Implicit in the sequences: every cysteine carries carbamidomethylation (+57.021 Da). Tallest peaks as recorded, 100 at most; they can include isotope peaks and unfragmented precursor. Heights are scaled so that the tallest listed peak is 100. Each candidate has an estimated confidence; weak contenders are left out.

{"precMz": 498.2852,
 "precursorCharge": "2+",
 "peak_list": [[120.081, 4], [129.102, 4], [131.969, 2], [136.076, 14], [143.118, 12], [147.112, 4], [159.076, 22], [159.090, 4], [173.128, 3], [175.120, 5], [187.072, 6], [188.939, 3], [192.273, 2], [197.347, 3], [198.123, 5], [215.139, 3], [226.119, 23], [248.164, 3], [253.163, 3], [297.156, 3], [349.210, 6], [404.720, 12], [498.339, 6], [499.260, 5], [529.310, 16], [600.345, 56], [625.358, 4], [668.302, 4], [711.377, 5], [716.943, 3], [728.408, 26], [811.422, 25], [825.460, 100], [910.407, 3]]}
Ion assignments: 175.120 = y1 +R, 529.310 = y5, 600.345 = y6 +A, 728.408 = y7 +Q, 825.460 = y8 +P, 711.377 = y7-NH3, 404.720 = y8-NH3²⁺, 143.118 = a2, 159.076 = internal AS, 198.123 = internal PQ-CO, 226.119 = internal PQ, 297.156 = internal PQA
Best candidate: GIPQASVAPR (99%)
Formula: C43H74N14O13
Monoisotopic mass: 994.5560 Da
Precursor error: -0.1 ppm
Backbone bonds with an ion: 5 of 9
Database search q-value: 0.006
Neutral mass: 994.556 Da

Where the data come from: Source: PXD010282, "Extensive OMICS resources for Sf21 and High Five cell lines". Species listed for the study: Spodoptera frugiperda and Trichoplusia ni. Sample details: strain: High Five; material: cells; extract: tryptic peptides, high pH reversed-phase prefractionated; method: MaxQuant Andromeda peak list, HCD FTMS. Proteins were proteolysed with trypsin. Processing: isotope clusters collapsed and converted to charge 1; other peaks left as measured.